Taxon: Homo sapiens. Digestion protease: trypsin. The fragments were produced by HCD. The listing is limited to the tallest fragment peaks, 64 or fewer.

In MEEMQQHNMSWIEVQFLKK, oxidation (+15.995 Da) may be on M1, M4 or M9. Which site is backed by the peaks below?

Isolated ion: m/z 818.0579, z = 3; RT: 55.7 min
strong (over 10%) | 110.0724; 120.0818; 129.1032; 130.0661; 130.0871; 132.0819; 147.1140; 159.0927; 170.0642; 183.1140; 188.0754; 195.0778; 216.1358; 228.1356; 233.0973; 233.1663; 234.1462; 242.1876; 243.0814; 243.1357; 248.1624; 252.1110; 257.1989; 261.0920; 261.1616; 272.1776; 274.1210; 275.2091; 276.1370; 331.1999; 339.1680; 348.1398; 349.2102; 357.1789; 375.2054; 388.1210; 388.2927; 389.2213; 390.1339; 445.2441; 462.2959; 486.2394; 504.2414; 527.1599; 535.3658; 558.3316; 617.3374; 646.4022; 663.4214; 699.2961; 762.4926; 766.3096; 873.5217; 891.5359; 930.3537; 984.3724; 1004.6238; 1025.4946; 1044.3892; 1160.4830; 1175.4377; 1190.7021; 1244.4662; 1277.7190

Localization to M4 is in line with b2 at 261.0920 and b3 at 390.1339; localization to M1 is not. b7 at 930.3537 and b8 at 1044.3892 will fit M4 but will not fit M9. M4 is the site: MEEM(+15.99)QQHNMSWIEVQFLKK.

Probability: 95%
Assignments: H immonium 110.07 | F immonium 120.08 | y1-18 129.10 | y1-17 130.09 | y1 147.11 | W immonium 159.09 | internal VQ 228.14 | a2 233.10 | internal FL-28 233.17 | internal LK 242.19 | b2-18 243.08 | internal IE 243.14 | internal HN 252.11 | y2-18 257.20 | b2 261.09 | internal FL 261.16 | internal SW 274.12 | y2 275.21 | internal QF 276.14 | internal EVQ-18 339.17 | internal EVQ 357.18 | internal VQF 375.21 | y3 388.29 | internal QFL 389.22 | b3 390.13 | y4 535.37 | y5-17 646.40 | y5 663.42 | y6 762.49 | y7-18 873.52 | y7 891.54 | b7 930.35 | y8 1004.62 | b8 1044.39 | b9 1175.44 | y9 1190.70 | b10-18 1244.47 | y10 1277.72